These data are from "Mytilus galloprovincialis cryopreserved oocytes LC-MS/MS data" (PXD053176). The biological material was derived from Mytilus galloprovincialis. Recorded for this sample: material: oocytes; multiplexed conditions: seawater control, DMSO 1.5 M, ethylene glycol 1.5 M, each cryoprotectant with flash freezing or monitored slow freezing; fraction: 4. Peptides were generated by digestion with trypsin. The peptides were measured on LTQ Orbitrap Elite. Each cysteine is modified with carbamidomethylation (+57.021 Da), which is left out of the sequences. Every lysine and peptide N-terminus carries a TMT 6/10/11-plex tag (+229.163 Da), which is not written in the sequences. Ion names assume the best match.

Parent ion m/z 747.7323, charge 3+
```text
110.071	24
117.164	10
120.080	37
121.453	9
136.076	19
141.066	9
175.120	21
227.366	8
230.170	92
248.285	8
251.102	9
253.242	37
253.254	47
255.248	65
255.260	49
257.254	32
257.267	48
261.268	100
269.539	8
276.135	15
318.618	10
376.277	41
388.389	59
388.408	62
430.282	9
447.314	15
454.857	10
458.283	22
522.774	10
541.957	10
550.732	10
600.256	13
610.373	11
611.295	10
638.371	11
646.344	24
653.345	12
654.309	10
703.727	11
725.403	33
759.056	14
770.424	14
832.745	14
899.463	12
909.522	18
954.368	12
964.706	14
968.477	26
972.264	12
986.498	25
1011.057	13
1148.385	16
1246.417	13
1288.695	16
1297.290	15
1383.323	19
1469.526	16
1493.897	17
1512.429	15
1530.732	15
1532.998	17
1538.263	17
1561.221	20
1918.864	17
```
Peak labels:
- 376.277: y1
- 447.314: y2
- 610.373: y3
- 725.403: y4
- 909.522: y6
- 458.283: b2
- 770.424: b5
- 899.463: b6
- 986.498: b7
- 638.371: b4-H2O
- 968.477: b7-H2O
- 430.282: a2
- 120.080: imm(F)
- 136.076: imm(Y)
- 230.170: tag ion
Peptide: VEPTNESFQAAIDYAK - 99%
Theoretical neutral mass: 2240.1731 Da
Error: +0.9 ppm
Bond coverage: 9 of 15
Measured neutral mass: 2240.175 Da
Residues whose order the peaks leave open: V1-E2, P3-N5, F8-A10, A11-I12